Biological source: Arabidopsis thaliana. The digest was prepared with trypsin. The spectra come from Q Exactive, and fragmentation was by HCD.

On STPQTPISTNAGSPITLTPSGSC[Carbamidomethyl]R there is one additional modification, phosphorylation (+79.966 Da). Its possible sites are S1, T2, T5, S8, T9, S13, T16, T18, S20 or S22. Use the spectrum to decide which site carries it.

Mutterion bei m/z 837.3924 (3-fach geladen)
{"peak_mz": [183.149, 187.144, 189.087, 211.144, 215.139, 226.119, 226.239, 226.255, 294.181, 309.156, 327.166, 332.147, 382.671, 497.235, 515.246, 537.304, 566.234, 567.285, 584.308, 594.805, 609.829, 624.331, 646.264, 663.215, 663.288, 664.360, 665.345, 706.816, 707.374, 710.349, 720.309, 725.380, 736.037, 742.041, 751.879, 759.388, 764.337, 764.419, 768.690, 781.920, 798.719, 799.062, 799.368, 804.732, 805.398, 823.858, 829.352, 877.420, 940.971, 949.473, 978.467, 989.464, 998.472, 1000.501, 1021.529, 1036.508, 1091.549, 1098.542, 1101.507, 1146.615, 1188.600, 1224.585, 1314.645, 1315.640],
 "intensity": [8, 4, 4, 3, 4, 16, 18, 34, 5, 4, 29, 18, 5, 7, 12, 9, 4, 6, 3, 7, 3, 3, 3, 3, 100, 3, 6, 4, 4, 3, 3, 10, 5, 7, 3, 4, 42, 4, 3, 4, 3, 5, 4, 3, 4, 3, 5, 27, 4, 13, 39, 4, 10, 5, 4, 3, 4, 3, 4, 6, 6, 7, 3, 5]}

S13 is the modified position, so the peptide reads STPQTPISTNAGS[Phospho]PITLTPSGSC[Carbamidomethyl]R. What is seen for y11^2+ at 594.805, y9 at 978.467 and y11 at 1188.600 fits S13 and does not fit T16. ion(s): y13^2+ at 706.816 and b11 at 1098.542 | fits: S13 | does not fit: T9. Compatible with y13^2+ at 706.816 and b11 at 1098.542: S13. Not compatible: S8.

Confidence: 98%
Matched peaks:
y6 663.288
y7 764.337
y9 978.467
internal-TPQ 327.166
y8 877.420
y6^2+ 332.147
internal-PQ 226.119
y19-98^2+ 949.473
b5 515.246
y19^2+ 998.472
b7 725.380
internal-PQTPI 537.304
internal-PI-28 183.149
b13-98 1224.585
b5-18 497.235
y11^2+ 594.805
y11 1188.600
y7^2+ 382.671
b2 189.087
y5 566.234
internal-IT 215.139
b7-18 707.374
y13^2+ 706.816
internal-TPQ-18 309.156
y19-18^2+ 989.464
y10 1091.549
internal-IT-28 187.144
y6-17 646.264
internal-PQTPIS 624.331
internal-PI 211.144
precursor-98^3+ 804.732
y13-98 1314.645
internal-PISTNA 584.308
b11 1098.542